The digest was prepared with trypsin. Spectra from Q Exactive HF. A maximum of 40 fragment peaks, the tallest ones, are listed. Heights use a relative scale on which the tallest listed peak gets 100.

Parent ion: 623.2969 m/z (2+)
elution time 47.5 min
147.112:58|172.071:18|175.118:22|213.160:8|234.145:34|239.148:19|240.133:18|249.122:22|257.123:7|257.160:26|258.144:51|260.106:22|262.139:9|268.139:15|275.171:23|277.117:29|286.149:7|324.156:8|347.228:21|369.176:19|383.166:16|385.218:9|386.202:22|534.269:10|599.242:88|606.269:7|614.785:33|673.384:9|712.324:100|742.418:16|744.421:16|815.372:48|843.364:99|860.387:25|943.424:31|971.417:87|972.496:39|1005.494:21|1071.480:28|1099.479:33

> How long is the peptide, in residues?
Length: 10 residues.

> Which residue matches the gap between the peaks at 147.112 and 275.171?
The gap equals 128.059 and corresponds to glutamine (Q), which has a residue mass of 128.059.

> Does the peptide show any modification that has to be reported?
Yep: cyclisation to pyroglutamate on the N-terminus.

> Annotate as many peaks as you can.
y1 147.11; y2 275.17; y4 534.27; b2 268.14; b3 383.17; b5 599.24; b6 712.32; b7 843.36; b8 971.42; b9 1099.48; y2-H2O 257.16; y2-NH3 258.14; y3-H2O 385.22; y3-NH3 386.20; a7 815.37; a8 943.42; a9 1071.48; p-NH3^2 614.79; QQ internal 257.12; MQ internal 260.11

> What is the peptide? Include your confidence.
(pyro)-QRDSEIMQQK
Confidence in the match: near certain
Alternatives: none